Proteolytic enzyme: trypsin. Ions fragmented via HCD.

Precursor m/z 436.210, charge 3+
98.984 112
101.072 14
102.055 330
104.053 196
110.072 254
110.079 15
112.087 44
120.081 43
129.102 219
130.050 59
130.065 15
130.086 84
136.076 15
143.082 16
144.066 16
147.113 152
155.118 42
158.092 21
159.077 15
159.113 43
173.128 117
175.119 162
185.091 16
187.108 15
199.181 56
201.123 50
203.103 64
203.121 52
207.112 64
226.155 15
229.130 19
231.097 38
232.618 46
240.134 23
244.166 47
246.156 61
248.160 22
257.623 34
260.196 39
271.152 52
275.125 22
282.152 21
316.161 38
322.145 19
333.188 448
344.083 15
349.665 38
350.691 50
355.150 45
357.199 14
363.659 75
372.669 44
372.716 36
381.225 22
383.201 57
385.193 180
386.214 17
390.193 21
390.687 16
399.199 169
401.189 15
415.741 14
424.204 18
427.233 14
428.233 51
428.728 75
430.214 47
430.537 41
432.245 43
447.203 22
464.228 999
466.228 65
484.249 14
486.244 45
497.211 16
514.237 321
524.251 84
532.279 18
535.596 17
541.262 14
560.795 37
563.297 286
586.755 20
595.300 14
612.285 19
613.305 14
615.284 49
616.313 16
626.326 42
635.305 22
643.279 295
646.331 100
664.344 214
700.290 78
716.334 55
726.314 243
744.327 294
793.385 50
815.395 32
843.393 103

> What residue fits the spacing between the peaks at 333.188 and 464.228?
Gap 131.040: methionine (M), residue mass 131.040.

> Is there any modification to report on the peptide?
No.

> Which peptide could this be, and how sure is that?
RNNEETVMSAR (confidence 0.99)

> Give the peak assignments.
- 464.228: y4
- 333.188: y3
- 102.055: immonium E
- 514.237: b4
- 643.279: b5
- 744.327: b6
- 563.297: y5
- 726.314: b6-H2O
- 664.344: y6
- 104.053: immonium M
- 385.193: b3
- 175.119: y1
- 173.128: internal-TV-CO
- 843.393: b7
- 646.331: y6-H2O
- 363.659: b6-H2O^2
- 203.103: internal-ET-CO
- 246.156: y2
- 716.334: a6
- 271.152: b2
- 201.123: internal-TV
- 793.385: y7
- 615.284: a5
- 232.618: y4^2
- 486.244: a4
- 112.087: immonium R-NH3
- 372.669: b6^2
- 430.537: parent-NH3^3
- 316.161: y3-NH3
- 231.097: internal-ET
- 257.623: b4^2
- 815.395: a7
- 447.203: y4-NH3
- 158.092: y1-NH3
- 282.152: y5^2
- 229.130: y2-NH3
- 322.145: b5^2
- 497.211: b4-NH3
- 159.077: internal-SA
- 357.199: a3

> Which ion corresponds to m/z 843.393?
The signal at m/z 843.393 is annotated b7: the first 7 residues (RNNEETV), charge 1+.

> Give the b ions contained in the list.
b2, b3, b4, b5, b6 and b7.